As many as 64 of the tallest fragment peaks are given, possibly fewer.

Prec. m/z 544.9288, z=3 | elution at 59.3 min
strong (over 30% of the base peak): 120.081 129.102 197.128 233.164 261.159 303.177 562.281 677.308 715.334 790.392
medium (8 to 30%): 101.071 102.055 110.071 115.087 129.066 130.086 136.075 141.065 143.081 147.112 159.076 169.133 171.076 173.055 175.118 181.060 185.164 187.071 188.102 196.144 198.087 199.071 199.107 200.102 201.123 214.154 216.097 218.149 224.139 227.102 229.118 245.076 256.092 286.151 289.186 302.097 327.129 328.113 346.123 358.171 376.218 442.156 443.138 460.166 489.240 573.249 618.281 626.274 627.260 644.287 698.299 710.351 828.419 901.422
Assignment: NTEDLAAQLDGESAAK
P(correct): 99%
Modifications: none
Molecular formula: C66H109N19O29
Calculated mass: 1631.7639 Da
Precursor mass error: +0.4 ppm
Intensity explained: 39%
Cleavages seen: 11 of 15
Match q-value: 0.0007
Neutral mass: 1631.765 Da
Fragment assignments: 147.112 y_1, 218.149 y_2, 289.186 y_3, 376.218 y_4, 562.281 y_6, 677.308 y_7, 790.392 y_8, 216.097 b_2, 460.166 b_4, 573.249 b_5, 644.287 b_6, 129.102 y_1-H2O, 130.086 y_1-NH3, 201.123 y_2-NH3, 901.422 y_9-NH3, 198.087 b_2-H2O, 199.071 b_2-NH3, 327.129 b_3-H2O, 328.113 b_3-NH3, 442.156 b_4-H2O, 443.138 b_4-NH3, 626.274 b_6-H2O, 627.260 b_6-NH3, 698.299 b_7-NH3, 188.102 a_2, 302.097 DGE internal, 346.123 TED internal, 101.071 immonium Q, 102.055 immonium E

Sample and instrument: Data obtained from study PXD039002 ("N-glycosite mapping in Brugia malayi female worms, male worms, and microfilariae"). Sample species: Brugia malayi. Experimental condition: material: microfilariae; time: microfilariae; treatment: PNGase F deglycosylation in 18O water; extract: total tryptic peptides (no enrichment). Proteins were cut into peptides with trypsin. Precursors were fragmented using HCD; instrument: Q Exactive.